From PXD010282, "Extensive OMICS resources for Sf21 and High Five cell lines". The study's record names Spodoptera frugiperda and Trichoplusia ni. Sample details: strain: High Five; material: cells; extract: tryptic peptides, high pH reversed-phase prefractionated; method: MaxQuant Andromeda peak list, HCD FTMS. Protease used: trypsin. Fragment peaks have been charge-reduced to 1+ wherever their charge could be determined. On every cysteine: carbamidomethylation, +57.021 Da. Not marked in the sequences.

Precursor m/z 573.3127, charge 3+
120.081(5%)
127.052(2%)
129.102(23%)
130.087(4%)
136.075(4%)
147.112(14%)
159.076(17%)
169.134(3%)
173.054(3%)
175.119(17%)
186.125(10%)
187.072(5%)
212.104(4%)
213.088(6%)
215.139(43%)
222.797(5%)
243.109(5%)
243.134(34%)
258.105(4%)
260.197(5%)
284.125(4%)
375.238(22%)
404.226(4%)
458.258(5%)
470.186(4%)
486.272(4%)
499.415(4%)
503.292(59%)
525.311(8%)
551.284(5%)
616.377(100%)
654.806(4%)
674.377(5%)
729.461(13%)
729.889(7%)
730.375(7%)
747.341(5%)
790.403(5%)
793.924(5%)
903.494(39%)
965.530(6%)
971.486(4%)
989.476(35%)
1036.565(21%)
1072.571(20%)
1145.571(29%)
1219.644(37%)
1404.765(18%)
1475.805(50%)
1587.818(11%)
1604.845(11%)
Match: LEAGKFDNNLLQSIR
Probability: 99%
Elemental formula: C75H124N22O24 | Precursor error: +0.2 ppm | Intensity explained: 66% | Bonds covered: 11 of 14 | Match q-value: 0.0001
Peak labels: 120.081 -> Imm-F; 175.119 -> y1; 186.125 -> int GK; 215.139 -> a2; 243.134 -> b2; 375.238 -> y3; 486.272 -> y4-17; 503.292 -> y4; 616.377 -> y5; 674.377 -> y11^2+; 729.461 -> y6; 729.889 -> y13-17^2+; 793.924 -> y14-18^2+; 989.476 -> b9; 1072.571 -> y9; 1219.644 -> y10; 1404.765 -> y12; 1475.805 -> y13; 1587.818 -> y14-17; 1604.845 -> y14